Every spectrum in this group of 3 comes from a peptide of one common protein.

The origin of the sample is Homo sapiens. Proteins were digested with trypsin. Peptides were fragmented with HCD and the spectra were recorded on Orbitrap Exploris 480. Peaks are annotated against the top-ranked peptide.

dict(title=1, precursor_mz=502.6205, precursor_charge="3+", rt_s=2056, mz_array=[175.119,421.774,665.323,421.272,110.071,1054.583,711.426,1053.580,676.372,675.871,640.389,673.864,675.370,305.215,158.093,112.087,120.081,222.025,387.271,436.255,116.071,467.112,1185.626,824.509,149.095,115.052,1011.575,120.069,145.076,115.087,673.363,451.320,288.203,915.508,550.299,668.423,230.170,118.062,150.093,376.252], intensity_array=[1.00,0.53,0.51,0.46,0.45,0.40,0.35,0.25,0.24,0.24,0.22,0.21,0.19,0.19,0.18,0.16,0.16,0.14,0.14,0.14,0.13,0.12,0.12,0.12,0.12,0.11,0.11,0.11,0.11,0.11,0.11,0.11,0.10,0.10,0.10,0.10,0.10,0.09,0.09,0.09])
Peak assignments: {"y1 +R": 175.119, "y2 +L": 288.203, "y3 +V": 387.271, "y7(2+)": 421.272, "b1 +[+304.2071]-M": 436.255, "b3 +GG": 550.299, "b4 +D": 665.323, "y1-NH3": 158.093, "y5-NH3": 640.389, "y6-NH3": 711.426, "y7-NH3": 824.509, "y10-NH3": 1053.580, "imm. R-NH3": 112.087, "intact tag": 305.215}
Putative peptide: [+304.2071]-MGGDIANRVLR
Estimated confidence: 99%

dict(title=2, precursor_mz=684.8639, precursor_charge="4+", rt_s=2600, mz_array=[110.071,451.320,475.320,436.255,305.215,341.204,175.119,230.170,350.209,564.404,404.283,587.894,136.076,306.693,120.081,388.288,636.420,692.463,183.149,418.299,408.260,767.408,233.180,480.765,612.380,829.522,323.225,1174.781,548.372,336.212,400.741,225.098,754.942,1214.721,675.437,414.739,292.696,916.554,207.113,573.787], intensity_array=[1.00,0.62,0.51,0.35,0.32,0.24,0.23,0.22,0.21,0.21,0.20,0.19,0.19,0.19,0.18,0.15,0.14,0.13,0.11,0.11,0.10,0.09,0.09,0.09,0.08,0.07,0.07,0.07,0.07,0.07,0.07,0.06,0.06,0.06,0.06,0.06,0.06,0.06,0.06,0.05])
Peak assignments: {"y1 +K[+304.2071]": 451.320, "y2 +L": 564.404, "y3 +Q": 692.463, "y4 +H": 829.522, "y5 +S": 916.554, "b1 +[+304.2071]-V": 404.283, "b2 +A": 475.320, "b3 +H": 612.380, "b3(2+)": 306.693, "b4(2+) +S": 350.209, "b6(2+) +FN": 480.765, "y3-NH3": 675.437, "b4-H2O(2+)": 341.204, "b5-H2O(2+)": 414.739, "b8-H2O(2+)": 573.787, "internal HS": 225.098, "imm. H": 110.071, "imm. F": 120.081, "intact tag": 305.215}
Putative peptide: [+304.2071]-VAHSFNCTPIEGM[+15.9949]LSHQLK[+304.2071]
Estimated confidence: 99%

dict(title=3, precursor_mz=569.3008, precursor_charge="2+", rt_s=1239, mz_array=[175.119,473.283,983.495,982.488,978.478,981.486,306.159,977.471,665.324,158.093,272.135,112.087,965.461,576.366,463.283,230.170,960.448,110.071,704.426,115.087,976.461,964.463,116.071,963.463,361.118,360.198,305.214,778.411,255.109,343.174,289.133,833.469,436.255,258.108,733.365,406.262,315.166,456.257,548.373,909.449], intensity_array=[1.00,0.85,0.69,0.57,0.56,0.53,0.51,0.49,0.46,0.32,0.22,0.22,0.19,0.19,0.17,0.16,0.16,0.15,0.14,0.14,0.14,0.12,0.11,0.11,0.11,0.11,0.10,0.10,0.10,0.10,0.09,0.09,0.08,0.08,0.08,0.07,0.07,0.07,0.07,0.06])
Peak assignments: {"y1 +R": 175.119, "y3 +AN": 360.198, "y4 +I": 473.283, "b1 +[+304.2071]-M": 436.255, "b4 +GGD": 665.324, "b5 +I": 778.411, "y1-NH3": 158.093, "y2-NH3": 272.135, "y3-NH3": 343.174, "y4-NH3": 456.257, "imm. R-NH3": 112.087, "intact tag": 305.214}
Putative peptide: [+304.2071]-MGGDIANR
Estimated confidence: 99%

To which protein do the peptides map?
Proliferation-associated protein 2G4 (PA2G4, Q9UQ80).

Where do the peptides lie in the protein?
MGGDIANR (23-30), MGGDIANRVLR (23-33), VAHSFNCTPIEGMLSHQLK (173-191).

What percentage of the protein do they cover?
8% of the sequence (30 out of 394 residues).